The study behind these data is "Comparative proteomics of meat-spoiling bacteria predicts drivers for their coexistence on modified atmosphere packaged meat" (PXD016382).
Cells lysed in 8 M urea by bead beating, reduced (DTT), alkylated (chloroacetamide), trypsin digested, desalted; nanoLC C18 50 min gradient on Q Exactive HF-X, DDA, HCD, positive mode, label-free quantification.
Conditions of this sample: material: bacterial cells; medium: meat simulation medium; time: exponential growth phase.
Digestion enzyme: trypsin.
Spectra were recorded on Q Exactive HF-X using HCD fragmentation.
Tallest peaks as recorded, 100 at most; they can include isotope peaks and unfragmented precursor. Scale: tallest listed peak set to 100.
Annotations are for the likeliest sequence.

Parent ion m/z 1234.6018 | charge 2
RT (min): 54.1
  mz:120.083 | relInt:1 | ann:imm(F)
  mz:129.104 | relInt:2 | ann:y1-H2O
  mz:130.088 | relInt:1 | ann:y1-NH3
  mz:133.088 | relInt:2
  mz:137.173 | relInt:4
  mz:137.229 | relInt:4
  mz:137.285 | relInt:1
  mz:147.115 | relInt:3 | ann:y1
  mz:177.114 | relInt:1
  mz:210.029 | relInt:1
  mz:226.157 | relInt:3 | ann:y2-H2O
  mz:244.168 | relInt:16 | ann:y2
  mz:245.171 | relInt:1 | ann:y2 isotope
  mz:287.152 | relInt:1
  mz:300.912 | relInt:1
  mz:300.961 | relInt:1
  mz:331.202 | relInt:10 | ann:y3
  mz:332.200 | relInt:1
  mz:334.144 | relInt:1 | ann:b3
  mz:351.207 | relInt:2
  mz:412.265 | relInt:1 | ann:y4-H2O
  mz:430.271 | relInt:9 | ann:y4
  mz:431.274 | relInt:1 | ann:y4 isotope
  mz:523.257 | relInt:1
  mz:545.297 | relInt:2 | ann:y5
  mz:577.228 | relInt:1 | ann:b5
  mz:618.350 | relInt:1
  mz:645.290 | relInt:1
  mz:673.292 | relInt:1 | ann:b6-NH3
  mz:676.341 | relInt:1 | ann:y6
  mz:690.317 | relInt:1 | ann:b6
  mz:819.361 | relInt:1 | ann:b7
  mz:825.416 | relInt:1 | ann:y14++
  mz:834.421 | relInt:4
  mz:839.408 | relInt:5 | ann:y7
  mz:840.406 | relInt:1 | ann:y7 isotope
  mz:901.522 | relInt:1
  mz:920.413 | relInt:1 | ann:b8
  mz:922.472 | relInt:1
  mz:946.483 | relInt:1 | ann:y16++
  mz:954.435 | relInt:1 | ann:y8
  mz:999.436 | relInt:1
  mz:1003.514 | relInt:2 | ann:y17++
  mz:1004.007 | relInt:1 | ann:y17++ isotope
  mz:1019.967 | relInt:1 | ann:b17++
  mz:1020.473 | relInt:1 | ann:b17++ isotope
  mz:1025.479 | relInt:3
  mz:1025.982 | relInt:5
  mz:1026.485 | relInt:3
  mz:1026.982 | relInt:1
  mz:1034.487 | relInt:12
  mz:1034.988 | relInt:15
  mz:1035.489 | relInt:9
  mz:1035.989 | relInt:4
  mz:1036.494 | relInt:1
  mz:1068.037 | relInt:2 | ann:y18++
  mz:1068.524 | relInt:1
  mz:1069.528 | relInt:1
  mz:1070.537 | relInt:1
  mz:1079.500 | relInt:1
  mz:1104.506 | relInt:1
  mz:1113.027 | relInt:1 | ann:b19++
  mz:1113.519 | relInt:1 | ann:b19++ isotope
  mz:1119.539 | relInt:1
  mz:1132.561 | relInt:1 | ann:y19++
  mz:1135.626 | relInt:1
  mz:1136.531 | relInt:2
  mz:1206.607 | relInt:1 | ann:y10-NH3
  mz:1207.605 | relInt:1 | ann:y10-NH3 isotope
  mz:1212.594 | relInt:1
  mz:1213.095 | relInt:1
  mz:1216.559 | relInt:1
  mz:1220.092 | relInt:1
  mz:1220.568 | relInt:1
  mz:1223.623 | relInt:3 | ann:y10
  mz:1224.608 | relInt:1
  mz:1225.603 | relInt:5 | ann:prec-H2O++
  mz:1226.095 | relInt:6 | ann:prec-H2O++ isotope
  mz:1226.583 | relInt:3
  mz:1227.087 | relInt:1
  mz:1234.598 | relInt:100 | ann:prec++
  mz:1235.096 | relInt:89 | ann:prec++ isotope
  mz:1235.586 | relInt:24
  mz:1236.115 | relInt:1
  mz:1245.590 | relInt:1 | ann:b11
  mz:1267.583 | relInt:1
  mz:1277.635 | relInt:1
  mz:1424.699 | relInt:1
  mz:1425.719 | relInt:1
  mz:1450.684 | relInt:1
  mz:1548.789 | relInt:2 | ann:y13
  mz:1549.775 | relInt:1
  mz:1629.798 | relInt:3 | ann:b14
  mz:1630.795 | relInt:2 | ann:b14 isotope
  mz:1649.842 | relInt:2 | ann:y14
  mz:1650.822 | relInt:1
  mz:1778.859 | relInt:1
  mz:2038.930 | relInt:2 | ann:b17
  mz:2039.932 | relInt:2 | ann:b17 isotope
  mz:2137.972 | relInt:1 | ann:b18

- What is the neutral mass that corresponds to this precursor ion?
  2467.189 Da, where the mass equals 2 times (m/z − 1.00728).

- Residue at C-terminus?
  Lysine, symbol K.

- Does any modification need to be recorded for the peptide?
  Modifications to report: none.

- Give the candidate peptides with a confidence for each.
  FGEENIETPIDRIDYMDVSPK [almost certain]